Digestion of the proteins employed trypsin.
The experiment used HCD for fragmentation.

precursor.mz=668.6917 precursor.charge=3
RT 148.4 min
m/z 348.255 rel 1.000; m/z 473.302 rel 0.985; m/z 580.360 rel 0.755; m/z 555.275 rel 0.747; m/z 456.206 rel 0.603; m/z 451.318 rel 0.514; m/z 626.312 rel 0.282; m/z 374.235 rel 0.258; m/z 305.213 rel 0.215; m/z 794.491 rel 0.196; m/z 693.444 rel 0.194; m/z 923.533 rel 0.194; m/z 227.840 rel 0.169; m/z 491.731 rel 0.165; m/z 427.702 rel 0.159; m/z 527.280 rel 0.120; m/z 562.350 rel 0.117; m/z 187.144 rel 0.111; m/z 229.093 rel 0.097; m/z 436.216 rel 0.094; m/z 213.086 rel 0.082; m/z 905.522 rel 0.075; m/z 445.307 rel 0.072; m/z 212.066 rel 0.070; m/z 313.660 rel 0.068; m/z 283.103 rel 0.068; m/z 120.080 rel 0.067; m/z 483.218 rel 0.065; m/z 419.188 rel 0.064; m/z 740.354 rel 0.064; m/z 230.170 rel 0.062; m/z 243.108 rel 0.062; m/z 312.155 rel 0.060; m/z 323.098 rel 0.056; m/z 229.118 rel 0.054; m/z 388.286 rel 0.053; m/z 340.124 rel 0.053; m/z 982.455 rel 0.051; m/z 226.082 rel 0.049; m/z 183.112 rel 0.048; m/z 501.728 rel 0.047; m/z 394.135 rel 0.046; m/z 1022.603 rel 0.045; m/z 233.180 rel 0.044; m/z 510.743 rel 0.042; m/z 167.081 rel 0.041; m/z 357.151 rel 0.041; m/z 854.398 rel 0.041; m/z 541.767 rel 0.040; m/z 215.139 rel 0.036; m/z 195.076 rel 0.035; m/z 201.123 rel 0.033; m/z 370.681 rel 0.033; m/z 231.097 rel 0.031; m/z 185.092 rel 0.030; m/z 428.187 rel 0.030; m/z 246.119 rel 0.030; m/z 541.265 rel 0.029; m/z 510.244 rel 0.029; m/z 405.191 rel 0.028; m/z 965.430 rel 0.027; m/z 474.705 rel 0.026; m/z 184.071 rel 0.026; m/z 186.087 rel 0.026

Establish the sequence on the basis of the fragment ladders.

With a charge of 3+, the precursor at m/z 668.6917 amounts to 2003.053 Da as a neutral molecule.

Stepping through the y ions from the C-terminus, beginning from water plus a proton (19.018):
y1 451.318: +432.300 = K(+304.21)
y2 580.360: +129.042 = E
y3 693.444: +113.084 = L/I
y4 794.491: +101.047 = T
y5 923.533: +129.042 = E
y6 1022.603: +99.070 = V
Going from the last y ion to the whole peptide (MH+): 981.46 = a gap, left open

From the N-terminus, the b series, with one proton (1.007) as its origin:
b1 456.206: +455.199 = C(+47.98) with the terminal +304.21
b2 555.275: +99.069 = V
b3 626.312: +71.037 = A
b4 740.354: +114.042 = N
b5 854.398: +114.044 = N
b6 982.455: +128.057 = Q

The peptide comes out as [TMTpro]-C[Trioxidation]VANNQVETLEK[TMTpro], calculated mass 2003.049 Da. Caveat: nothing in these steps tells L from I.

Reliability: probable, 90%
Annotation: 451.318: y1, 580.360: y2, 693.444: y3, 794.491: y4, 923.533: y5, 1022.603: y6, 456.206: b1, 555.275: b2, 626.312: b3, 740.354: b4, 854.398: b5, 982.455: b6, 562.350: y2-H2O, 905.522: y5-H2O, 965.430: b6-NH3, 527.280: a2, 186.087: int AN, 187.144: int TL-CO, 201.123: int VE-CO, 213.086: int ET-H2O, 215.139: int TL, 229.093: int NN, 229.118: int VE, 231.097: int ET, 243.108: int NQ, 357.151: int NNQ, 428.187: int ANNQ, 305.213: cleaved tag